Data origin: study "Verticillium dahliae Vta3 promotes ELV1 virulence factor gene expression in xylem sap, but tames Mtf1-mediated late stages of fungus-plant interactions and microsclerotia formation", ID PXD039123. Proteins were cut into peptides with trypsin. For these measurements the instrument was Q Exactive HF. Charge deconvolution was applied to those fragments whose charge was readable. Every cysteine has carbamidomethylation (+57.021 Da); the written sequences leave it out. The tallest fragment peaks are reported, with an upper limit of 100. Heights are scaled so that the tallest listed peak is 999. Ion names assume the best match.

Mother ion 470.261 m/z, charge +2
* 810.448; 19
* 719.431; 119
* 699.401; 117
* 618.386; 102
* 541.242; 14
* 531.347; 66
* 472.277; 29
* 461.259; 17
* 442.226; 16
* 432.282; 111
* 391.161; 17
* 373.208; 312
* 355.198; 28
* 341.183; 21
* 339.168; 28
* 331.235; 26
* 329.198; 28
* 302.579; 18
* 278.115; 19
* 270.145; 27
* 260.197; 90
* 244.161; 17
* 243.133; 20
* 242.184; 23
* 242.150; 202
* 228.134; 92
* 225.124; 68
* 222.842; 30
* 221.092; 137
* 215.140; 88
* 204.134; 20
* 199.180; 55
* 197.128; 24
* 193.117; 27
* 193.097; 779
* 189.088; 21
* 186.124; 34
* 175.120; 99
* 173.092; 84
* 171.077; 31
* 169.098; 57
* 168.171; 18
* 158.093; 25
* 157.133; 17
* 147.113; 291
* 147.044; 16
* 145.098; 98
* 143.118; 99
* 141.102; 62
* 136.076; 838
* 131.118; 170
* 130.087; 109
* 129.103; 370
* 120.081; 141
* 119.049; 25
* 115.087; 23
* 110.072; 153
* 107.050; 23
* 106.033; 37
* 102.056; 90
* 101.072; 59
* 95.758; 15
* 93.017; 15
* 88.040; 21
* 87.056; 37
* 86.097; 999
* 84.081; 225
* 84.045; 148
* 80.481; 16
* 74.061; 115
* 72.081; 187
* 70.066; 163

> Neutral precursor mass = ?
The expression (m/z − 1.00728) × 2 evaluates to 938.507 Da.

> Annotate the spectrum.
{"y1 +K": 147.11, "y2 +L": 260.20, "y3 +A": 331.24, "y4 +T": 432.28, "y5 +V": 531.35, "y6 +S": 618.39, "y7 +T": 719.43, "b2 +GY": 221.09, "y1-18": 129.10, "y1-17": 130.09, "b4-18": 391.16, "a2": 193.10, "parent-18^2": 461.26, "TA-28 internal": 145.10, "TS-18 internal": 171.08, "TA internal": 173.09, "TS internal": 189.09, "imm. V": 72.08, "imm. T": 74.06, "imm. K-17": 84.08, "imm. L/I": 86.10, "imm. Y": 136.08}

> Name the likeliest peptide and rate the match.
GYTSVTALK
Conf.: 99%

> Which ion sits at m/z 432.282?
m/z 432.282: y4, the last 4 residues (TALK), charge 1+.

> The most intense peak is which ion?
The identity of the m/z 86.097 peak is imm. L/I: the immonium ion of leucine or isoleucine.

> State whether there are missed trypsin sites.
No missed cleavages.

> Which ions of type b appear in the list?
b2.